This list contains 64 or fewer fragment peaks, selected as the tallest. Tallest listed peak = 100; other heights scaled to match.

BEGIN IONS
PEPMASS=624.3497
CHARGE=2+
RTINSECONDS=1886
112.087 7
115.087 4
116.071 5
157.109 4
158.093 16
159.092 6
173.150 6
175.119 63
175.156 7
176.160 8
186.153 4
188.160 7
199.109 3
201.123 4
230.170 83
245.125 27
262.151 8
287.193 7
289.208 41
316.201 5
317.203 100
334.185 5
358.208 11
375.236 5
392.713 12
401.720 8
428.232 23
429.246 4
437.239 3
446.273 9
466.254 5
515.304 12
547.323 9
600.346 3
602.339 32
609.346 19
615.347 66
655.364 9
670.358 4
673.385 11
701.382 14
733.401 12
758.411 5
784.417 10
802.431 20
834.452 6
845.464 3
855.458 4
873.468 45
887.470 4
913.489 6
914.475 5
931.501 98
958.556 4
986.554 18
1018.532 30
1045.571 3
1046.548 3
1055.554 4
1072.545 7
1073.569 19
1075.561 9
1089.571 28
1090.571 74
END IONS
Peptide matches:
1. [TMT6plex]-SPTWTALSR | 99%
PTMs: a TMT 6/10/11-plex tag on the N-terminus
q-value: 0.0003
Order not shown by the fragments: none
Ion assignments: 175.119 is y1; 262.151 is y2; 375.236 is y3; 446.273 is y4; 547.323 is y5; 733.401 is y6; 834.452 is y7; 931.501 is y8; 466.254 is y8^2; 317.203 is b1; 515.304 is b3; 701.382 is b4; 802.431 is b5; 873.468 is b6; 986.554 is b7; 157.109 is y1-H2O; 158.093 is y1-NH3; 245.125 is y2-NH3; 358.208 is y3-NH3; 429.246 is y4-NH3; 913.489 is y8-H2O; 914.475 is y8-NH3; 784.417 is b5-H2O; 855.458 is b6-H2O; 289.208 is a1; 673.385 is a4; 958.556 is a7; 615.347 is precursor-H2O^2; 199.109 is internal-PT; 201.123 is internal-LS; 670.358 is internal-PTWTAL; 112.087 is R-NH3 immonium; 159.092 is W immonium; 230.170 is whole tag

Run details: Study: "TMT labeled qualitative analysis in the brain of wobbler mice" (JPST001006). This sample is of Mus musculus origin. The study compares brain proteomes of wobbler mice, a model of amyotrophic lateral sclerosis (ALS), with wild-type littermates. Samples were TMT-labelled, pooled and fractionated at high pH; each run is one fraction of the pooled mixture. Sample conditions: material: brain; tmt mix: wobbler and wild type; fraction: 12. The peptides result from digestion with trypsin. Instrument of acquisition: Q Exactive.